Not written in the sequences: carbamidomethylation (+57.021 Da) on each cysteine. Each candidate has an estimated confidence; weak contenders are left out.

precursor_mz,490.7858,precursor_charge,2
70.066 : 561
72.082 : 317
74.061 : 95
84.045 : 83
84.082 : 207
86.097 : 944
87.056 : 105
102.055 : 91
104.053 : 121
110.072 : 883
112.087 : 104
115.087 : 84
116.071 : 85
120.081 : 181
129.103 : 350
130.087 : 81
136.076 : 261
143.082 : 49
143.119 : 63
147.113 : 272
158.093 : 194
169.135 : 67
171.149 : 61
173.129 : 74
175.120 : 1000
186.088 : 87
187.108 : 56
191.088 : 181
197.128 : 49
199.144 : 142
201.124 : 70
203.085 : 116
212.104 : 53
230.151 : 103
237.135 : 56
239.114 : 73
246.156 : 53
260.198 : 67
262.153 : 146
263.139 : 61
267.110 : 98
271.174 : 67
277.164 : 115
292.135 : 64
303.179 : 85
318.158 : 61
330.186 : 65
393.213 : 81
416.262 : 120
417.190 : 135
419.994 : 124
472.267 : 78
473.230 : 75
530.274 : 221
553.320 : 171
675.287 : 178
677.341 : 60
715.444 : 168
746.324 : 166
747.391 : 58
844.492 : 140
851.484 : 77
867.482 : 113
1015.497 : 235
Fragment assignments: 175.120: y1+, 246.156: y2+, 303.179: y3+, 416.262: y4+, 553.320: y5+, 277.164: y5++, 867.482: y8+, 201.124: b2+, 158.093: y1-NH3+, 173.129: a2+, 86.097: imm(L/I), 87.056: imm(N), 110.072: imm(H), 112.087: imm(R-NH3)
Best candidate: LSNLHLGAR (confident, 99%)
PTMs: none | Share of listed intensity explained: 39% | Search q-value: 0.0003 | Source protein: Probable DNA ligase (lig, A0ABY3ZCL1) | Protein's organism: Streptomyces rimosus | Precursor neutral mass: 979.557 Da | Order not shown by the fragments: N3-L4

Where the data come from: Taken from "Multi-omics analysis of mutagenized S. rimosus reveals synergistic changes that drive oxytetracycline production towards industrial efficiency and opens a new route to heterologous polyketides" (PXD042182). The sample derives from Streptomyces rimosus subsp. rimosus. Multi-omics comparison of wild-type Streptomyces rimosus with a classical-mutagenesis oxytetracycline hyperproducer, and a derivative in which the oxytetracycline cluster was deleted, grown in mannitol minimal medium. Label-free proteomes were taken during the oxytetracycline production phase (24 h) in biological triplicates. The runs here are MaxQuant peak-list partitions that each contain spectra from all samples. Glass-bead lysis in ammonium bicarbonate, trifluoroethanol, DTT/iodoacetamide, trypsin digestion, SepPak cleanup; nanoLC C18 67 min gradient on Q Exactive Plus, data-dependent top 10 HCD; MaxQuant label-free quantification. Recorded for this sample: material: cells. Proteins were subjected to digestion with trypsin. Fragment m/z values are singly charged equivalents where a charge could be assigned, and as recorded otherwise.